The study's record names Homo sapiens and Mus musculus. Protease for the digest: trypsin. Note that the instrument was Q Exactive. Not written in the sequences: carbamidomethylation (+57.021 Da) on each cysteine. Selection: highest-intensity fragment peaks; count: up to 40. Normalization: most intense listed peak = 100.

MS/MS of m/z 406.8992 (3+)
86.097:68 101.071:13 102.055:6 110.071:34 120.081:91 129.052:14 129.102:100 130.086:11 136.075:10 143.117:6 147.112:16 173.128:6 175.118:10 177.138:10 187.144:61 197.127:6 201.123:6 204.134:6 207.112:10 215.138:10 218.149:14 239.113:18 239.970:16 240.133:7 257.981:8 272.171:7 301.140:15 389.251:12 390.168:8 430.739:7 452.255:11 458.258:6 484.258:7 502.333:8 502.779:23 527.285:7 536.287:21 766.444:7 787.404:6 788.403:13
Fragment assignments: 218.15 y2 +KA | 766.44 y7 | 452.26 y8 2+ +H | 502.78 y9 2+ +T | 215.14 b2 +TL | 201.12 y2-NH3 | 458.26 y5-NH3 | 197.13 b2-H2O | 187.14 a2 | 86.10 L/I immonium | 110.07 H immonium | 136.08 Y immonium
Top candidate: TLTHYKSAVKA - probable, 90%
Mods: none
Molecular formula: C55H91N15O16
Matched intensity: 36%
Bonds covered: 4 of 10
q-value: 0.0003
Protein match: Asparagine synthetase [glutamine-hydrolyzing] (ASNS, P08243)
Protein positions: 551-561
Organism: Homo sapiens
Order not fixed by the main ion series: T1-L2, Y5-V9, K10-A11